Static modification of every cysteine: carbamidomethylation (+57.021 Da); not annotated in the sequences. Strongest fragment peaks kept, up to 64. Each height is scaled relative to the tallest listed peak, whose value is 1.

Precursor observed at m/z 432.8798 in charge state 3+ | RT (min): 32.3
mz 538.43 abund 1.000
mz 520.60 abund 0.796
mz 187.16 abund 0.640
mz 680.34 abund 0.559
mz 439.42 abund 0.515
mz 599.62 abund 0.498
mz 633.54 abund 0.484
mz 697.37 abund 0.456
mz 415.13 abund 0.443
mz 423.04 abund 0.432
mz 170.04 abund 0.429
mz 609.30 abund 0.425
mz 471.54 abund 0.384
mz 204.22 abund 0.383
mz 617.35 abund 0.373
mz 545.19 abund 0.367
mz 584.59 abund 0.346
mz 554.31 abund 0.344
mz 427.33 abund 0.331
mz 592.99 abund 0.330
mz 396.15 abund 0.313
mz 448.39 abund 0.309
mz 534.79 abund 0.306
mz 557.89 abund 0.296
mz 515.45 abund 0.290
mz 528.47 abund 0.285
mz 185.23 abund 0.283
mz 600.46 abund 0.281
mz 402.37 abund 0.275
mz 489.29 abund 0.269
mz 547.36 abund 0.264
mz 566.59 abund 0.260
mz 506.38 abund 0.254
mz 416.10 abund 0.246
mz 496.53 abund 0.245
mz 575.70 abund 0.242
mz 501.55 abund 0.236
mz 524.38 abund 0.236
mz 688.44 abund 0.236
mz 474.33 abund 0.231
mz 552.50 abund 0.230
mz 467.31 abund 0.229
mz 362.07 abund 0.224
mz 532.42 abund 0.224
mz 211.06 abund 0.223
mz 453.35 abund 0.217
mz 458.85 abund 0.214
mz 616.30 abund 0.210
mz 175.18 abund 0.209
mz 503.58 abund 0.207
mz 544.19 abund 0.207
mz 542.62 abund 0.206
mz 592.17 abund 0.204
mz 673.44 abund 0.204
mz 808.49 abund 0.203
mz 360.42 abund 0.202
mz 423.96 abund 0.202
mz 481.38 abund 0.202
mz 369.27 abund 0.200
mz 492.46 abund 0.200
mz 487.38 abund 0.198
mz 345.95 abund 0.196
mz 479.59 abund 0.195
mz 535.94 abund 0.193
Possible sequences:
* KM[+15.9949]FDAAKSPTGQ	confident
Modifications: oxidation on M2
Molecular formula: C55H89N15O19S
Error: -0.3 ppm
Cleavages seen: 6 of 11
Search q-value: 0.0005
From protein: Troponin I, slow skeletal muscle (TNNI1, A0ABM5G6G3)
Protein's organism: Pogona vitticeps
Stretches of unproven order: K1-F3, D4-A5, P9-T10, G11-Q12
Identified fragments:
m/z 538.43: b4 or b10-H2O^2
m/z 680.34: b6
m/z 423.04: b3
m/z 609.30: b5
m/z 204.22: y2
m/z 617.35: y6
m/z 448.39: b8^2
m/z 402.37: y4
m/z 489.29: y5
m/z 547.36: b10^2
m/z 688.44: y7
m/z 808.49: b7

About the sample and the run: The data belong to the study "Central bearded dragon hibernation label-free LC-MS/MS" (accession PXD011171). Organism of origin: Pogona vitticeps. The protease used was trypsin. MS/MS acquired on Orbitrap Fusion Lumos. Fragment masses are of low resolution, good to about 0.5 m/z.